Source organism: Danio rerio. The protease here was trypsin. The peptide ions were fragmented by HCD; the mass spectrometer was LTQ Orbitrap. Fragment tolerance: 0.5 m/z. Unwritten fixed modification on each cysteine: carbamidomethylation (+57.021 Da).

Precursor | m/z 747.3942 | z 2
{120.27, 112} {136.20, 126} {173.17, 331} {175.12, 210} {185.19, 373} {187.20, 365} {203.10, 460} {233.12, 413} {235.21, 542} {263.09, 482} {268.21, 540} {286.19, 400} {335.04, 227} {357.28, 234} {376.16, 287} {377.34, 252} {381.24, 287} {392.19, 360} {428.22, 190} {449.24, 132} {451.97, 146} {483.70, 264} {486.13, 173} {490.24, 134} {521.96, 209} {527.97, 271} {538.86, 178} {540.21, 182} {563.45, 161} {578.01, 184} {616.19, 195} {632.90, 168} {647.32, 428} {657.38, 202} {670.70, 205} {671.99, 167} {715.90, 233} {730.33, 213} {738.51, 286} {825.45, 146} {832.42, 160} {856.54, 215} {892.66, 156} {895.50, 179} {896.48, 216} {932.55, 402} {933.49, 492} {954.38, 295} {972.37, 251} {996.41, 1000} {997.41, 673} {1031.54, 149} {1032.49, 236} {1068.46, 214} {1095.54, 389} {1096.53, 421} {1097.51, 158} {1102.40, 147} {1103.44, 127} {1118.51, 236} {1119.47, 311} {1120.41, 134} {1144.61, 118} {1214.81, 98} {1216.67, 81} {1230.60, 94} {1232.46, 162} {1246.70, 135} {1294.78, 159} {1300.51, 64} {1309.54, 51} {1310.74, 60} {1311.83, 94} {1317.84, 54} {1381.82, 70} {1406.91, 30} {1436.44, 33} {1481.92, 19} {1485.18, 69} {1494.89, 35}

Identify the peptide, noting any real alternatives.
1) LATLVTM(ox)TQALCR (high, 99%)

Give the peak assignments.
175.12: y1+, 185.19: b2+, 268.21: b3-H2O+, 286.19: b3+, 335.04: y2+, 381.24: b4-H2O+, 647.32: y5+, 730.33: y6-H2O+, 738.51: parent-H2O++, 895.50: y7+, 996.41: y8+, 997.41: y8+ 13C, 1095.54: y9+, 1309.54: y11+

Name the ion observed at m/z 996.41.
m/z 996.41 is assigned as y8+, that is, the last 8 residues (TMTQALCR), charge 1+.

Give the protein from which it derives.
Myosin heavy chain, fast skeletal muscle-like (LOC100537594, A0AC58IFB1), residues 784 to 796; the same sequence is also encoded elsewhere (other genes: 2).